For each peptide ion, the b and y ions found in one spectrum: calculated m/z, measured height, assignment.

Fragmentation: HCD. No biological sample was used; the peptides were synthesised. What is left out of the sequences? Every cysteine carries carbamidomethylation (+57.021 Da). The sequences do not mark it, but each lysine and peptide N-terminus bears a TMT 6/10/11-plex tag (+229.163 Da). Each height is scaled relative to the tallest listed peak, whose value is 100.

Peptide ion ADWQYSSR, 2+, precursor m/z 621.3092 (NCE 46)
175.1190 44 y1
262.1510 8 y2
301.2073 19 b1
349.1830 9 y3
416.2343 100 b2
512.2463 9 y4
602.3136 29 b3
640.3049 5 y5
730.3721 33 b4
826.3842 42 y6
893.4355 3 b5
941.4112 4 y7

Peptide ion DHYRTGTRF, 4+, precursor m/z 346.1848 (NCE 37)
166.0863 6 y1
241.6317 7 b2++
267.8117 2 b4+++
322.1874 8 y2
323.1633 2 b3++
345.1971 100 b1
346.5140 2 y8+++
369.2063 7 y6++
406.2177 2 b8+++
423.2350 9 y3
450.7379 33 y7++
451.7377 3 b5++
480.2565 25 y4
482.2561 30 b2
519.2674 8 y8++
581.3042 26 y5
645.3194 3 b3

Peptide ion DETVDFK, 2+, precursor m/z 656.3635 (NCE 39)
345.1971 42 b1
369.2234 2 y4++
376.2757 26 y1
474.2397 30 b2
523.3442 100 y2
575.2874 29 b3
638.3711 24 y3
674.3558 17 b4
737.4395 10 y4
789.3828 76 b5
838.4872 11 y5
936.4512 8 b6
967.5298 10 y6

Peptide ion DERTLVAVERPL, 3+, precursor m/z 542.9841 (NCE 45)
132.1019 8 y1
229.1547 82 y2
315.6741 27 b3++
345.1971 100 b1
366.1979 12 b4++
385.2558 19 y3
422.7399 17 b5++
472.2741 35 b6++
474.2397 32 b2
507.7927 62 b7++
514.2984 17 y4
557.3269 19 b8++
577.3562 8 y10++
621.8482 18 b9++
641.8775 26 y11++
684.4039 53 y6
783.4723 34 y7
896.5564 9 y8
997.6041 10 y9
1014.5781 8 b7

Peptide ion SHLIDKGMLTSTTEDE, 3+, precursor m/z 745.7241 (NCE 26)
148.0604 27 y1
263.0874 60 y2
392.1300 17 y3
493.1776 17 y4
567.3452 15 b3
576.8607 23 b6++
594.2253 17 y5
670.8917 42 b8++
727.4337 92 b9++
777.9575 100 b10++
821.4736 40 b11++
871.9974 50 b12++
922.5212 52 b13++
987.0425 96 b14++
1044.5560 33 b15++

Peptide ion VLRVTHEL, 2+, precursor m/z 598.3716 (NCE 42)
132.1019 28 y1
261.1445 3 y2
329.2386 100 b1
349.2498 12 b4++
398.2034 86 y3
399.7736 29 b5++
442.3227 62 b2
468.3030 69 b6++
499.2511 34 y4
532.8243 66 b7++
697.4922 7 b4
798.5399 17 b5
867.5047 33 y7

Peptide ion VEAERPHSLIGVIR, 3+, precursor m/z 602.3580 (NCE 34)
175.1190 100 y1
288.2030 4 y2
329.2386 17 b1
387.2714 2 y3
407.7346 72 b5++
444.2929 11 y4
447.7796 8 y8++
458.2812 23 b2
496.3060 16 y9++
524.7905 8 b7++
529.3184 11 b3
557.3770 13 y5
568.3065 13 b8++
574.3566 27 y10++
624.8485 23 b9++
638.8779 3 y11++
658.3609 21 b4
670.4610 15 y6
674.3964 29 y12++
681.3906 13 b10++
709.9013 83 b11++
738.9177 25 y13++
757.4930 37 y7
759.4355 68 b12++
814.4620 3 b5
815.9775 34 b13++
894.5519 8 y8
991.6047 41 y9

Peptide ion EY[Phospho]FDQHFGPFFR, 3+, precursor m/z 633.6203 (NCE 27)
175.1190 16 y1
322.1874 3 y2
359.2128 3 b1
454.2323 39 y7++
518.2616 55 y8++
565.2313 91 b6++
566.3085 14 y4
575.7751 3 y9++
602.2424 3 b2
623.3300 92 y5
638.7655 55 b7++
667.2762 21 b8++
770.3984 74 y6
789.3368 10 b10++
862.8710 6 b11++
864.3378 100 b4
907.4573 6 y7
992.3964 32 b5